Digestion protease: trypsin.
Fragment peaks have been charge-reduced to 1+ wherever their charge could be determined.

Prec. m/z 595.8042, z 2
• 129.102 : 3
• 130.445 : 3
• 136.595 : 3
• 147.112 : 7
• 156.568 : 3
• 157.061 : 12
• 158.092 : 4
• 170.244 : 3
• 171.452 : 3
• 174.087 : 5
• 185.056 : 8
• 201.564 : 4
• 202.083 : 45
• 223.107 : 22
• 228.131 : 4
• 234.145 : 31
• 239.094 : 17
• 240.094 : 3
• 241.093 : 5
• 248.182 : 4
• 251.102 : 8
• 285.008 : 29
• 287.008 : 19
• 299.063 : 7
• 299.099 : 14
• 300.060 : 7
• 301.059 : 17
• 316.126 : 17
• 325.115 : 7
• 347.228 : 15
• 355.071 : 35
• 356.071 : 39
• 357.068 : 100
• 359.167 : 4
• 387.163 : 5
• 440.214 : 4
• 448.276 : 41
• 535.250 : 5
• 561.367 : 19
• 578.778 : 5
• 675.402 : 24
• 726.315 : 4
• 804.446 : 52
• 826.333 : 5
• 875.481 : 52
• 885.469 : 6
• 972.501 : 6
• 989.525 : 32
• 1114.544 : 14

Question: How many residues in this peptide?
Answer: Peptide length = 11 residues.

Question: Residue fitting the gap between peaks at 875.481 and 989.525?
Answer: gap=114.044; residue=asparagine (N); residue mass=114.043

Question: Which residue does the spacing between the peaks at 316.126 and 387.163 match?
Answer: The gap amounts to 71.037; the matching residue is alanine (A) at residue mass 71.037.

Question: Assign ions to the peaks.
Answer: 804.446 is y7, 875.481 is y8, 202.083 is b2, 448.276 is y4, 989.525 is y9, 234.145 is y2, 675.402 is y6, 316.126 is b3, 347.228 is y3, 299.099 is b3-NH3, 185.056 is b2-NH3, 147.112 is y1, 972.501 is y9-NH3, 174.087 is a2, 387.163 is b4, 359.167 is a4, 129.102 is y1-H2O

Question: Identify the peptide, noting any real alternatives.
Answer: SNNAENITLSK 0.99